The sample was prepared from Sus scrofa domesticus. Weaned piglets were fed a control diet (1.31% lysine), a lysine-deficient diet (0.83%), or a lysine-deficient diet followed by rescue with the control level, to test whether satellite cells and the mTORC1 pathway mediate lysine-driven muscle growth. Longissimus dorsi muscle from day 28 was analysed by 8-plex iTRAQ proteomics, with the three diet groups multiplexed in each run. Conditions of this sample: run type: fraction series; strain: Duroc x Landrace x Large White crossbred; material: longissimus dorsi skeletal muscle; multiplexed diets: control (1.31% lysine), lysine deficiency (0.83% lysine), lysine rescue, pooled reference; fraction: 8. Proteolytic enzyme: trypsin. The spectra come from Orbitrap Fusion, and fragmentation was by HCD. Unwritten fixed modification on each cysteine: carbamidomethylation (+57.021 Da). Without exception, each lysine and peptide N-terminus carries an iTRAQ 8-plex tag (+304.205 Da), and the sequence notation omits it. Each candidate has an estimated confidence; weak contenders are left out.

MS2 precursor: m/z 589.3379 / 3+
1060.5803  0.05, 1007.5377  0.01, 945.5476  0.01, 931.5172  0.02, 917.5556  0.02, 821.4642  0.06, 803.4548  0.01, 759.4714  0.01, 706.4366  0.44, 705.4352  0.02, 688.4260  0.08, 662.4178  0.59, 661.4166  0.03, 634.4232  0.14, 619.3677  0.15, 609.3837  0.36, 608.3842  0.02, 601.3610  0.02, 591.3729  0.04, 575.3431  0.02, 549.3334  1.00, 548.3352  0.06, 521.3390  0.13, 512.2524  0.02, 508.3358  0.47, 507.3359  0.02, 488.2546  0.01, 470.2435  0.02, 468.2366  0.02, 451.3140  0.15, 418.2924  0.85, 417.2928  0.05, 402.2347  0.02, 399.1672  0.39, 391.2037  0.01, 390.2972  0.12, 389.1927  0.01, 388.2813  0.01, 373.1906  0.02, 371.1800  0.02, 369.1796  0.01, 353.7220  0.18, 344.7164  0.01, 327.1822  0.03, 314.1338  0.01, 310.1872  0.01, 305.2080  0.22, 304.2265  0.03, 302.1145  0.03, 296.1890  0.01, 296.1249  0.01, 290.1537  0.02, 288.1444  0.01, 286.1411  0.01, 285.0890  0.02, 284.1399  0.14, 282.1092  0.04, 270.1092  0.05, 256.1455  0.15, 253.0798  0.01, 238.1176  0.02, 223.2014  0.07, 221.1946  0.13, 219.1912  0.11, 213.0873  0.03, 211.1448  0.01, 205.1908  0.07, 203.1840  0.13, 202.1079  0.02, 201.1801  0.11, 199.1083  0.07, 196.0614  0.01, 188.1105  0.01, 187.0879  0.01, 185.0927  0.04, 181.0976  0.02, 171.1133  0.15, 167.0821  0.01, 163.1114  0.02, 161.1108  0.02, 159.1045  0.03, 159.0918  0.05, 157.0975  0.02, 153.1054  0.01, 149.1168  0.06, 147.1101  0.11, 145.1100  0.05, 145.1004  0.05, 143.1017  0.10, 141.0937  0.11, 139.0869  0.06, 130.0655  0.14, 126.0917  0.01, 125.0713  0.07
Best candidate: IMLPWDPTGK
Est. probability: 99%
Not ruled out: none
Precursor error: -7.9 ppm; Backbone bonds with an ion: 9 of 9; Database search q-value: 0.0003; Precursor neutral mass: 1764.992 Da
Fragment matches: 451.3140 y1 | 508.3358 y2 | 609.3837 y3 | 706.4366 y4 | 353.7220 y4++ | 821.4642 y5 | 1007.5377 y6 | 418.2924 b1 | 549.3334 b2 | 662.4178 b3 | 759.4714 b4 | 945.5476 b5 | 1060.5803 b6 | 591.3729 y3-H2O | 296.1890 y3-H2O++ | 688.4260 y4-H2O | 344.7164 y4-H2O++ | 803.4548 y5-H2O | 402.2347 y5-H2O++ | 390.2972 a1 | 521.3390 a2 | 634.4232 a3 | 917.5556 a5 | 171.1133 internal PT-CO | 181.0976 internal PT-H2O | 185.0927 internal DP-CO | 199.1083 internal PT | 211.1448 internal LP | 213.0873 internal DP | 284.1399 internal PW | 296.1249 internal DPT-H2O | 302.1145 internal WD | 314.1338 internal DPT | 399.1672 internal PWD | 159.0918 immonium W